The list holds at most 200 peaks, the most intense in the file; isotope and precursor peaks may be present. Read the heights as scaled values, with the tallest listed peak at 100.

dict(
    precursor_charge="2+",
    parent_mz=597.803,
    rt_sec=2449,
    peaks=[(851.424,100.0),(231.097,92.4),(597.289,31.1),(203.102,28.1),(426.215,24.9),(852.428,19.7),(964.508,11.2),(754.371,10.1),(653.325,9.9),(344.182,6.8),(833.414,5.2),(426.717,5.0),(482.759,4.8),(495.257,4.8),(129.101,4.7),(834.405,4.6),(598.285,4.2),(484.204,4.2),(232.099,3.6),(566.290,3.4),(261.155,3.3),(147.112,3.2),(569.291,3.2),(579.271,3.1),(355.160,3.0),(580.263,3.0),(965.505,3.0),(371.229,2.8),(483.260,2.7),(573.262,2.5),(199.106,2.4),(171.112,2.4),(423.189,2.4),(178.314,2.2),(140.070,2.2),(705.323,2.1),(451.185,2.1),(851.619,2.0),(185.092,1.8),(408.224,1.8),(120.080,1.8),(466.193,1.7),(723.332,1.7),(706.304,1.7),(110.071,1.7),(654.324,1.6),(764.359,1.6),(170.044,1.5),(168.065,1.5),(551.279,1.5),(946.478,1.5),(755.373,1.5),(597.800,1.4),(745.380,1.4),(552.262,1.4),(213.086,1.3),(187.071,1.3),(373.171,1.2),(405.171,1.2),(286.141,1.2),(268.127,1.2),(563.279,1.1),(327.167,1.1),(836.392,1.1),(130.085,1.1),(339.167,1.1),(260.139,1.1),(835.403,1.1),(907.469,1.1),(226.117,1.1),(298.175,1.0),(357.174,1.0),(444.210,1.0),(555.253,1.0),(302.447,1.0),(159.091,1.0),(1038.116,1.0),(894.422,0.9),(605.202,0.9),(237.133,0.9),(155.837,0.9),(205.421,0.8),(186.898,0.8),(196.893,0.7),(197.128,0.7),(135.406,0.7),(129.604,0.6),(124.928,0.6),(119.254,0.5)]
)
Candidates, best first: {"TEIPTSASFNK": "99%"}
Modified residues: none
Theoretical neutral mass: 1193.5928 Da
Share of listed intensity explained: 77%
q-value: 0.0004
Neutral mass: 1193.591 Da
Order not fixed by the main ion series: T1-E2
Fragment ions: [(120.08, "Imm-F"), (129.10, "y1-H2O"), (130.09, "y1-NH3"), (147.11, "y1"), (171.11, "internal PT-CO"), (199.11, "internal PT"), (203.10, "a2"), (213.09, "b2-H2O"), (231.10, "b2"), (232.10, "b2+i"), (261.16, "y2"), (268.13, "internal PTS-H2O"), (286.14, "internal PTS"), (327.17, "y6^2"), (344.18, "b3"), (357.17, "internal PTSA"), (408.22, "y3"), (426.22, "y8^2"), (426.72, "y8^2+i"), (444.21, "internal PTSAS"), (482.76, "y9^2"), (483.26, "y9^2+i"), (495.26, "y4"), (566.29, "y5"), (597.80, "p^2"), (653.33, "y6"), (654.32, "y6+i"), (754.37, "y7"), (755.37, "y7+i"), (833.41, "y8-H2O"), (834.41, "y8-NH3"), (835.40, "y8-NH3+i"), (851.42, "y8"), (852.43, "y8+i"), (964.51, "y9"), (965.51, "y9+i")]

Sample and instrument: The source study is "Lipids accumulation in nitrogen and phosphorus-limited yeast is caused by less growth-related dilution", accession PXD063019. Organisms in this study: Yarrowia lipolytica and Rhodotorula toruloides. Conditions of this sample: strain: IFO0880; material: cells; method: label-free data-dependent acquisition, Orbitrap Fusion Lumos. Protease for the digest: trypsin. Peptides were fragmented with HCD.